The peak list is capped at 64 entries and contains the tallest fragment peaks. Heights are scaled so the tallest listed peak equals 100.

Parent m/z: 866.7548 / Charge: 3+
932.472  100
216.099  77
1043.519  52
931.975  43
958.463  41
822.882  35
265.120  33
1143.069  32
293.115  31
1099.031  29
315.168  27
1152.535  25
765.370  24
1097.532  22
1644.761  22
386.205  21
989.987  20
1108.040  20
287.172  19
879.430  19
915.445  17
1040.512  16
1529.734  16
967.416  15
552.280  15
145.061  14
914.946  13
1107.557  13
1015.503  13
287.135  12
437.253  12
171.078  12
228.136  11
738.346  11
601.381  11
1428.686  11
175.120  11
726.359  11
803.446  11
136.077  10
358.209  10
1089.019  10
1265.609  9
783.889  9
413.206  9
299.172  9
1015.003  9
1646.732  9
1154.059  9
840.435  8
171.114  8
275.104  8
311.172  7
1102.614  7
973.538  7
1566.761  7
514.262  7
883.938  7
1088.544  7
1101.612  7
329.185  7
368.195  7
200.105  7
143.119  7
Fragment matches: 175.120 = y1; 601.381 = y5; 803.446 = y7; 1101.612 = y10; 931.975 = y17^2; 293.115 = b2; 275.104 = b2-H2O; 265.120 = a2; 136.077 = immonium Y; 1102.614 = y10 isotope
Match: EYINTDPSIDFSDQGISDKGLQR
Assignment confidence: good, 90%
Also possible: nothing close
Molecular formula: C111H172N30O42
Mass error: +6.9 ppm
Intensity explained: 15%
Bond coverage: 6 of 22
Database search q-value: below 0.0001
Neutral mass: 2597.243 Da
Residues whose order the peaks leave open: E1-Y2, I3-D6, P7-D13, Q14-I16, S17-D18, K19-Q22

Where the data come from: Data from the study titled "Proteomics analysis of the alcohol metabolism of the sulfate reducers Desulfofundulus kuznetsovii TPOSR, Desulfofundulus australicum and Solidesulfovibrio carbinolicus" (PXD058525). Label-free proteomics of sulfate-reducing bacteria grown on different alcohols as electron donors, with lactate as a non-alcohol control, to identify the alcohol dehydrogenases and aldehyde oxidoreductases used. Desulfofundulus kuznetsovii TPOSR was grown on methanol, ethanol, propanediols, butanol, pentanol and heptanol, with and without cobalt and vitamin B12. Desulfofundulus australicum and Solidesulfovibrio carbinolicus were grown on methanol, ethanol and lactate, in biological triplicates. Sample conditions: material: cells; genotype: wild type; treatment: electron donor: ethanol; dose: 20 mM; medium: sulfate basal medium with cobalt and vitamin B12; time: mid-exponential phase. Proteolytic enzyme: trypsin. MS instrument: Orbitrap Exploris 480 | fragmentation: HCD.